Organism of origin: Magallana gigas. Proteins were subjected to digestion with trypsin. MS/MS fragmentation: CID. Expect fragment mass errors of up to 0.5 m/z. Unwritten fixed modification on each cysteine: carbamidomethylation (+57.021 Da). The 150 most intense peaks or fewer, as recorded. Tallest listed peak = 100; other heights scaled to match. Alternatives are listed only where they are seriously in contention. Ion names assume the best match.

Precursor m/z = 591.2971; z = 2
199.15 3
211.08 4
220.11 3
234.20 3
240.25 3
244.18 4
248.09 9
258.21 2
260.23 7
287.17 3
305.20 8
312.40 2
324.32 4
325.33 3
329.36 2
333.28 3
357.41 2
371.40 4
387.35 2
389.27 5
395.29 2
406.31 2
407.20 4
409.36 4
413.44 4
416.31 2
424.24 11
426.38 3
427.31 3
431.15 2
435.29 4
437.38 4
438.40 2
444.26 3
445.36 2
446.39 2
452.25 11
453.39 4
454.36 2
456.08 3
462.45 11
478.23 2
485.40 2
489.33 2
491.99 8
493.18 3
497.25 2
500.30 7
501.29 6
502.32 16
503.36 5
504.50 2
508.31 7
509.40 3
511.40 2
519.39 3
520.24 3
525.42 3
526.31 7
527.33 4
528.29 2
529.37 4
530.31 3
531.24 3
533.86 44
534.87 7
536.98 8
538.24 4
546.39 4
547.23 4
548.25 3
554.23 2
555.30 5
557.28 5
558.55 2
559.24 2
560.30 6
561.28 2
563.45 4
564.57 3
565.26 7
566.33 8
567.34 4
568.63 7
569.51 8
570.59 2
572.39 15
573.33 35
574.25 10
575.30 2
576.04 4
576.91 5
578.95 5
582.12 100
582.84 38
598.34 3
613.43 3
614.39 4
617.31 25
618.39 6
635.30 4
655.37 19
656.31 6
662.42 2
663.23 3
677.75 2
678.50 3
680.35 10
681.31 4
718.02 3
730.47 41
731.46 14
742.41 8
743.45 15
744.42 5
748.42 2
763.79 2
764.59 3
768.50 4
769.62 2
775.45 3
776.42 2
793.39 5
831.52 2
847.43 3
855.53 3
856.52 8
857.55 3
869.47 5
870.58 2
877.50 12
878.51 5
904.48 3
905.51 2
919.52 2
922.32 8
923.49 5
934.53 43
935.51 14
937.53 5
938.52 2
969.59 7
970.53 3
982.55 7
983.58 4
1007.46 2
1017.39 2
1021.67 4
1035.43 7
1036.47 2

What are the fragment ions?
a2	220.11
b2	248.09
y2	260.23
b3	305.20
y3	389.27
a4	424.24
b4	452.25
b4 M+1	453.39
y4	502.32
y4 M+1	503.36
b5-18	547.23
b5	565.26
p-18^2	582.12
y5	617.31
y5 M+1	618.39
b6	680.35
b6 M+1	681.31
y6	730.47
y6 M+1	731.46
b7	793.39
y7	877.50
y7 M+1	878.51
b8	922.32
b8 M+1	923.49
y8	934.53
y8 M+1	935.51
b9	1035.43
b9 M+1	1036.47

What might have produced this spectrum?
CSGFLDLEIK, 0.99

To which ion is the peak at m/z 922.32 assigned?
m/z 922.32, ion b8, the first 8 residues (CSGFLDLE), charge 1+.

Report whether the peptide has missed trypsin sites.
Missed sites: 0.